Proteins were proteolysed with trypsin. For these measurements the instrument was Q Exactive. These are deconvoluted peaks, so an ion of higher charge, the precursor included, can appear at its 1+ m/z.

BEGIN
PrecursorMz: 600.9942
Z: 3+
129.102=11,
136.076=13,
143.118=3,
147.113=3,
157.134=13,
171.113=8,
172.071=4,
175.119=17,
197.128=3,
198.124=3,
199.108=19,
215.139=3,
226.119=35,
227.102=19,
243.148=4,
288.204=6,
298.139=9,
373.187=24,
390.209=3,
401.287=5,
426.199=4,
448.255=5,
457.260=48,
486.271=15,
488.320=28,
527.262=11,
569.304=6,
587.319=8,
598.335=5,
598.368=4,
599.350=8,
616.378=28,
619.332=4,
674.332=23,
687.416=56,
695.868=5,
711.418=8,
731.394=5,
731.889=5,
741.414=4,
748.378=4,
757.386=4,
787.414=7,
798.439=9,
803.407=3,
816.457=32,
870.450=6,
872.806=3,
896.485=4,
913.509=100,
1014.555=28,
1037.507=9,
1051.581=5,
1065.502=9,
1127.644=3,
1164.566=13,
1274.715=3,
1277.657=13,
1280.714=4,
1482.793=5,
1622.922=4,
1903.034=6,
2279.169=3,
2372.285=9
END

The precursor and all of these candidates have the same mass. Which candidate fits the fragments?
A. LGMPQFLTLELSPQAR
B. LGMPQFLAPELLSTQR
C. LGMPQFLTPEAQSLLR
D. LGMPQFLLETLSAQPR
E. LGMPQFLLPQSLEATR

It is C, LGMPQFLTPEAQSLLR. Matched b and y ions: 10 for A, 8 for B, 16 for C, 8 for D and 8 for E.

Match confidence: secure, 99%
Peak annotations:
y8	913.509
y6	687.416
y8++	457.260
int(PQ)	226.119
y7	816.457
y4	488.320
y9	1014.555
y5	616.378
int(PQF)	373.187
b6	674.332
int(PE)	227.102
int(TP)	199.108
y1	175.119
int(PQFL)	486.271
b5	527.262
int(PEA)	298.139
b2	171.113
y5-NH3	599.350
int(PQFLT)	587.319
b7	787.414
b8-H2O	870.450
y2	288.204
y13-NH3	1482.793
y8-H2O++	448.255
y3	401.287
y5-H2O	598.368
y13-H2O++	741.414
y8-NH3	896.485
int(PEAQ)	426.199
int(PQ-CO)	198.124
y11	1274.715
int(LT-H2O)	197.128
a2	143.118
y10	1127.644
int(LT)	215.139